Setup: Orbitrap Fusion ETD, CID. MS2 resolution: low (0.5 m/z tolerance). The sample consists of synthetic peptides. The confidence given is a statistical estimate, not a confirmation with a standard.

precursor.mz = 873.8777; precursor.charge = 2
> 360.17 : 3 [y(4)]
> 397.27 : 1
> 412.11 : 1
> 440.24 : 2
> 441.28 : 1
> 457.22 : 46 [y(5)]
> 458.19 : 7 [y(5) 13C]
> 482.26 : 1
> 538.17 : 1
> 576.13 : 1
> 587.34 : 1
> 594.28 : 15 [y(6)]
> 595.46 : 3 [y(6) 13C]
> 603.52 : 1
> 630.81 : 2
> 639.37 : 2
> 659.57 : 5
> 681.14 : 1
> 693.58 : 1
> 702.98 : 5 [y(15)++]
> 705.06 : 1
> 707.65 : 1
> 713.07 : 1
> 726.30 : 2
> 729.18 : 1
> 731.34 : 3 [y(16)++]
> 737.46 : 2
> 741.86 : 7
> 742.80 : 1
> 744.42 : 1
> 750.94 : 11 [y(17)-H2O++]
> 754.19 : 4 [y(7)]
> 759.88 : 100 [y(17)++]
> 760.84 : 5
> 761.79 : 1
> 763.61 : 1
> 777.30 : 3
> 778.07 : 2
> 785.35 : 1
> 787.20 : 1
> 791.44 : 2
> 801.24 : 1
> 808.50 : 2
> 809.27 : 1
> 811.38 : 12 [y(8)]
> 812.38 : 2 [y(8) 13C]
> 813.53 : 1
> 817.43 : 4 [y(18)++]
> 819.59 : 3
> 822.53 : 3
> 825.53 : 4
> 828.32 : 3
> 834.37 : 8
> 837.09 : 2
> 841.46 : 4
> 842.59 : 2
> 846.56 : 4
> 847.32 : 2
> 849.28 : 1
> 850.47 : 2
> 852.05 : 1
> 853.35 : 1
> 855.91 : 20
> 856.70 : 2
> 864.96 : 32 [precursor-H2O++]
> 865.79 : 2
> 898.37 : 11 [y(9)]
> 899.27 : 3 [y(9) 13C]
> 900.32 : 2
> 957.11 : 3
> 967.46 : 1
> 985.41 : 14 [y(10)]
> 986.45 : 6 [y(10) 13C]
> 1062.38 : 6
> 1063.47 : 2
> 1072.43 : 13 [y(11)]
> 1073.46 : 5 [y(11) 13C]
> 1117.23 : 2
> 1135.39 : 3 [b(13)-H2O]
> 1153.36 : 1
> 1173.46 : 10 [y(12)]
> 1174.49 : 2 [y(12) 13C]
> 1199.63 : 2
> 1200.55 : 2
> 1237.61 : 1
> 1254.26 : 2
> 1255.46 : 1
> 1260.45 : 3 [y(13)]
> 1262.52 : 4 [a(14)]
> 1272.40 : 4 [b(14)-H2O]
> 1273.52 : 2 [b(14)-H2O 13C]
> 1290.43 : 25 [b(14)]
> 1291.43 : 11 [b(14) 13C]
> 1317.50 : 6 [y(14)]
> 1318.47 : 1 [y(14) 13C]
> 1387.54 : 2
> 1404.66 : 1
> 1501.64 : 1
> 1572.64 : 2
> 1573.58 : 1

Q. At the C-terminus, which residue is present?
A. The residue is arginine (R).

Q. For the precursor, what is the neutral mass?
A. Take the m/z, subtract 1.00728, multiply what remains by 2, and you get 1745.741 Da.

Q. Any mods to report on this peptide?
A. Yes, it is modified: carbamidomethylation on C13.

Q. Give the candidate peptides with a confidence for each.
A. LDGGSGSTSSSGC[+57.0215]HPGGAR
Confidence in the match: 99%

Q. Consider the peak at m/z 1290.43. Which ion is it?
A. m/z 1290.43 = b(14); the first 14 residues (LDGGSGSTSSSGCH), charge 1+.

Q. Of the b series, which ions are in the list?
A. b14.

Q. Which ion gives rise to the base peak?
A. mz=759.88; ion=y(17)++; description=the last 17 residues (GGSGSTSSSGCHPGGAR), charge 2+

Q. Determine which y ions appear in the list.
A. y4, y5, y6, y7, y8, y9, y10, y11, y12, y13, y14, y15, y16, y17 and y18.